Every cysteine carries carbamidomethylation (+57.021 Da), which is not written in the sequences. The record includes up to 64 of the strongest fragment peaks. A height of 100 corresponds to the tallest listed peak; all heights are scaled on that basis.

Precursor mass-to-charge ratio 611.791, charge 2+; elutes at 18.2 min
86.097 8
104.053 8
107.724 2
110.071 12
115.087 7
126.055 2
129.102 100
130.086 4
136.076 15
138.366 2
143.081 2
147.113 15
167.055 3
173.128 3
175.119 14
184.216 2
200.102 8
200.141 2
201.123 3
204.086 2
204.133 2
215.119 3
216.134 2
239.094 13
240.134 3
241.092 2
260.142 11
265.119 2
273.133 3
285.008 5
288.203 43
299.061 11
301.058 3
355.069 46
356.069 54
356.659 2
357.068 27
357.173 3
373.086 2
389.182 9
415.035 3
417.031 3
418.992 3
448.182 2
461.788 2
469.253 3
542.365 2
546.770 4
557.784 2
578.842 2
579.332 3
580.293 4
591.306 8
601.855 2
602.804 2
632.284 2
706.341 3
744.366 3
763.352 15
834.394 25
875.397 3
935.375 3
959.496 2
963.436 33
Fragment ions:
* 175.119 = y1+ +R
* 288.203 = y2+ +L
* 591.306 = y5+ +TSD
* 706.341 = y6+ +D
* 763.352 = y7+ +G
* 834.394 = y8+ +A
* 963.436 = y9+ +E
* 260.142 = b2+ +MK
* 389.182 = b3+ +E
* 935.375 = b9+
* 86.097 = immonium L/I
* 104.053 = immonium M
Sequence: MKEAGDTSDLR (very strong, 98%)
Molecular formula: C48H83N15O20S
Intensity explained: 30%
Backbone bonds with an ion: 7 of 10
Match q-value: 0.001

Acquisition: The peptides come from proteins digested with trypsin.